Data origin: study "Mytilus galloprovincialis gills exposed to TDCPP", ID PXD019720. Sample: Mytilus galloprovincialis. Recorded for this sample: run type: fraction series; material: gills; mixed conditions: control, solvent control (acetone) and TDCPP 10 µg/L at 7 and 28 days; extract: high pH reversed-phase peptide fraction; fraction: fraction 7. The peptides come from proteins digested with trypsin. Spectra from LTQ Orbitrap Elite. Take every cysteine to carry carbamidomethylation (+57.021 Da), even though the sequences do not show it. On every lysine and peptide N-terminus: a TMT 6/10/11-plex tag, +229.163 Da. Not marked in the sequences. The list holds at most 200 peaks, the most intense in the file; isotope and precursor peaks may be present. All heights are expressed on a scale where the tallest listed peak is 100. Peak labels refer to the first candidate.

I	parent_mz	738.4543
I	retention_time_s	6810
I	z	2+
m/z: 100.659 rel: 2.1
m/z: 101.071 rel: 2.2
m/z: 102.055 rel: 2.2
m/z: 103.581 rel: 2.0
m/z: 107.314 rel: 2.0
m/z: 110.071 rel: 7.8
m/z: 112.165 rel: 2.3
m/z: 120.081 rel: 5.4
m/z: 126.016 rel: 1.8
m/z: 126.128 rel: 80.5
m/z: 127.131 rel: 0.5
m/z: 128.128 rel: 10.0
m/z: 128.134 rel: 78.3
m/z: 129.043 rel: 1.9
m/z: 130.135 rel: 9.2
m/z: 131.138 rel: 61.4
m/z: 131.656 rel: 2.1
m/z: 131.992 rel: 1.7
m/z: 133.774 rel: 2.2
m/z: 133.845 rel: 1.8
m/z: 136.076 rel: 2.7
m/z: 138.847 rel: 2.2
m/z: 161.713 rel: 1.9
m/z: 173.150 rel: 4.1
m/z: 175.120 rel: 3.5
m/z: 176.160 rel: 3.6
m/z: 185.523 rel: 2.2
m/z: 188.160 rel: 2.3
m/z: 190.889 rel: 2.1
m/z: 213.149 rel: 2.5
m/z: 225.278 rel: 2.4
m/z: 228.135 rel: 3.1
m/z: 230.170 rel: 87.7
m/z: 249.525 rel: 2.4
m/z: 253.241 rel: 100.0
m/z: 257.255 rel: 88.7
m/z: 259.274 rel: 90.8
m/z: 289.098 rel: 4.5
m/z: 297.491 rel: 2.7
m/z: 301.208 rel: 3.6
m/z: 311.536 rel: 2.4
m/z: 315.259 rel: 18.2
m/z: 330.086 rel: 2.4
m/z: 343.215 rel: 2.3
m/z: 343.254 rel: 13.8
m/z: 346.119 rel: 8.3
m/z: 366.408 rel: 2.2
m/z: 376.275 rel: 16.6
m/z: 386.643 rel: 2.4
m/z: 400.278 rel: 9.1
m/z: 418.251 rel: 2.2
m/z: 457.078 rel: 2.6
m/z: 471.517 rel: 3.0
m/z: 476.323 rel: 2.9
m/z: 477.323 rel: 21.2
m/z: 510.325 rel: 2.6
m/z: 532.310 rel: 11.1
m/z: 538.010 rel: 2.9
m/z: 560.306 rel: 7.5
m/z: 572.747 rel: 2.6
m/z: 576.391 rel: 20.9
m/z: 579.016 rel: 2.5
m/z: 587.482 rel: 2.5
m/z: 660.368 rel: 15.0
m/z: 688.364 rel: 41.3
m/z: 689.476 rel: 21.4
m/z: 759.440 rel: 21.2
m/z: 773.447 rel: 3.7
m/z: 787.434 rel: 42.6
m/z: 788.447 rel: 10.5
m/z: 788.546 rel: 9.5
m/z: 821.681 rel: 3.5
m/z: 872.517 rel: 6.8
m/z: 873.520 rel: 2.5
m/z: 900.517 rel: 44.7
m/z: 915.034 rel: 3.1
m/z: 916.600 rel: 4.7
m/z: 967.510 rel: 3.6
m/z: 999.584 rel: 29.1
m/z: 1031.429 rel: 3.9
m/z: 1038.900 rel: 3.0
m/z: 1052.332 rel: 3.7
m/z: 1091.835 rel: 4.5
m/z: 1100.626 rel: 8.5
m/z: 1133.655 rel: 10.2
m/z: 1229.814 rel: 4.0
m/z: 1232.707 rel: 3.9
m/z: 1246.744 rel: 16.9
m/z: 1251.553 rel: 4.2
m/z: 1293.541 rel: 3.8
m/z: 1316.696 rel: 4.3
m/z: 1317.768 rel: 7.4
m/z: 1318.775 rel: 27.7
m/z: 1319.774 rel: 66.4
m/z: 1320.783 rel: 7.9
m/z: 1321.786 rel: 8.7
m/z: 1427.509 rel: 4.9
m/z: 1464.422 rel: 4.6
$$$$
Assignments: 376.275 y1 | 477.323 y2 | 576.391 y3 | 689.476 y4 | 788.546 y5 | 916.600 y6 | 1133.655 y8 | 343.254 b1 | 400.278 b2 | 560.306 b3 | 688.364 b4 | 787.434 b5 | 900.517 b6 | 999.584 b7 | 1100.626 b8 | 315.259 a1 | 532.310 a3 | 660.368 a4 | 759.440 a5 | 872.517 a6 | 346.119 int. GCQ | 101.071 imm. Q | 230.170 intact tag | 126.128 tag reporter | 127.131 tag reporter | 128.128 tag reporter | 128.134 tag reporter | 130.135 tag reporter | 131.138 tag reporter | 873.520 a6 isotope
Peptide call: LGCQVIVTK
Certainty: 99%
Mods: only the fixed ones
Calculated monoisotopic mass: 1474.8947 Da
Precursor error: -0.5 ppm
Intensity explained: 54%
Bond coverage: 8 of 8
Observed mass: 1474.894 Da